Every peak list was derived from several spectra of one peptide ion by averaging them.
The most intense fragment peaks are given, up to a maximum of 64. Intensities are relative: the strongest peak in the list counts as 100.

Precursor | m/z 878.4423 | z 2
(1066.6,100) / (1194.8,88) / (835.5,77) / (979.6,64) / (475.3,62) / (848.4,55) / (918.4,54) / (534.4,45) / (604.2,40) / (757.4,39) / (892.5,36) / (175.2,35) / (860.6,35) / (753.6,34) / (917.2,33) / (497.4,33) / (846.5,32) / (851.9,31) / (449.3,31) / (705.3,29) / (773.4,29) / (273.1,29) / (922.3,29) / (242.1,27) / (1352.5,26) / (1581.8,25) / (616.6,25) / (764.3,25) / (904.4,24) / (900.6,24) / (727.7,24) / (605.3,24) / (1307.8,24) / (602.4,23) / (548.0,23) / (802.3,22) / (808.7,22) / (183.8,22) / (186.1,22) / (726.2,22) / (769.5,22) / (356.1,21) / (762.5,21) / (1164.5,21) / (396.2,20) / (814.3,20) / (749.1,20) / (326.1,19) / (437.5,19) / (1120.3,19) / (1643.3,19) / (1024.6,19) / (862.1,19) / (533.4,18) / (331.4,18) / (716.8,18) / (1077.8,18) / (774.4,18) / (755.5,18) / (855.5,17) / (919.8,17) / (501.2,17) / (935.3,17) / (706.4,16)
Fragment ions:
mz,ion
175.2,y1+
449.3,b4+
497.4,y4+
835.5,y7+
904.4,b9-NH3+
979.6,y9+
1066.6,y10+
1194.8,y11+
1307.8,y12+
1581.8,b15+
Hits:
- LGYDLQSGSPQLNAHR, probability 99%
Mods: none; Formula: C75H118N24O25; Calculated monoisotopic mass: 1754.8700 Da; Explained intensity: 26%; Residues the ladder does not order: L1-D4, G8-S9, P10-L12, N13-H15

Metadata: Sample organism: Escherichia coli. Fragment ions were generated by HCD. Fragment masses are of low resolution, good to about 0.5 m/z.